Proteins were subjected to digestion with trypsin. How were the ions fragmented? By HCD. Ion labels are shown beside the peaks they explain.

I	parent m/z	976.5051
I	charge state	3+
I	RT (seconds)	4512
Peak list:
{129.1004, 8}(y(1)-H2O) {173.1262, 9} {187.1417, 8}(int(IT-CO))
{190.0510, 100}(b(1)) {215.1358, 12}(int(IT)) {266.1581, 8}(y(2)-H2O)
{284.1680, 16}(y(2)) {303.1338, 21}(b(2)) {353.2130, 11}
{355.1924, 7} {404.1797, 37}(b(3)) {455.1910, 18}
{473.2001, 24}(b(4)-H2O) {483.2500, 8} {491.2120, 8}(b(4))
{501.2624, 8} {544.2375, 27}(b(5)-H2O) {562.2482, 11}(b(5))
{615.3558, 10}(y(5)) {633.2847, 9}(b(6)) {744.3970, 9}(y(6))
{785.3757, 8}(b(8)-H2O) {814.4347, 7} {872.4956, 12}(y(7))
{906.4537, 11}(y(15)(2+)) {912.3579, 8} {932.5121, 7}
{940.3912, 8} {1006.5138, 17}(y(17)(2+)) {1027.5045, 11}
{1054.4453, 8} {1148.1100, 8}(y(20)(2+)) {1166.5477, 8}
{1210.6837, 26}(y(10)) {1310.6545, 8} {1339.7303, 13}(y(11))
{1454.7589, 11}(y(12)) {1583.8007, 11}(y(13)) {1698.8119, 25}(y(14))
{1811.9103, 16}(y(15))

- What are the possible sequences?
  [+42.0106]-M[+15.9949]ITSAAGIISLLDEDEPQLKEFALHK
P(correct): 0.99